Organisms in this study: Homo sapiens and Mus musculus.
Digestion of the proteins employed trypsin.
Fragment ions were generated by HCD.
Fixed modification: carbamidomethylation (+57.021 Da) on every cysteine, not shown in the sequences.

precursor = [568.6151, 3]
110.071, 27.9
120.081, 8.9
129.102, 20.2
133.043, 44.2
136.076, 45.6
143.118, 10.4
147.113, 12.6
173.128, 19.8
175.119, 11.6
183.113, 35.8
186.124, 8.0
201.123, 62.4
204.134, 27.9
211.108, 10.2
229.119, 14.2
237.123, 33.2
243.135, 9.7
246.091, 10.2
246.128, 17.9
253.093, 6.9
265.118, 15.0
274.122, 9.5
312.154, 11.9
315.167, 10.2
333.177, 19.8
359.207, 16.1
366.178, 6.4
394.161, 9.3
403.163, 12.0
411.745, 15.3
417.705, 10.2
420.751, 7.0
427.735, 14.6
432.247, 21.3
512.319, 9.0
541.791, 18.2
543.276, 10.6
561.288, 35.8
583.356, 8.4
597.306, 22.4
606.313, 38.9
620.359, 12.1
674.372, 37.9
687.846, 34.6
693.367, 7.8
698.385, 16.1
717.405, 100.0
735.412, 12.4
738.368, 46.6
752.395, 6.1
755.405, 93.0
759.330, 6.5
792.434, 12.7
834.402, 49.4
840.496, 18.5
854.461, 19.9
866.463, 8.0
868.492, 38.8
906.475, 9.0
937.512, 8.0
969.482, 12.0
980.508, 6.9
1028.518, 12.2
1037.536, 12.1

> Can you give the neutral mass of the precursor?
1702.823 Da; that is (m/z − 1.00728) times 3.

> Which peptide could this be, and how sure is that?
EVTYELDHPGFQIR, 99%

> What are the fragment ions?
110.071 H immonium, 120.081 F immonium, 136.076 Y immonium, 175.119 y(1), 201.123 a(2), 211.108 b(2)-H2O, 229.119 b(2), 312.154 b(3)-H2O, 359.207 y(6)++, 366.178 LDH internal, 394.161 TYE internal, 427.735 y(7)++, 541.791 y(9)++, 597.306 y(10)-H2O++, 606.313 y(10)++, 620.359 y(5), 687.846 y(11)++, 717.405 y(6), 738.368 y(12)++, 854.461 y(7)

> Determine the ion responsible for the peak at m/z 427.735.
Identity of m/z 427.735: y(7)++ - the last 7 residues (HPGFQIR), charge 2+.

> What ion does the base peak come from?
The ion y(6) accounts for m/z 717.405: the last 6 residues (PGFQIR), charge 1+.

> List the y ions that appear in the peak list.
y1, y5, y6, y7, y9, y10, y11 and y12.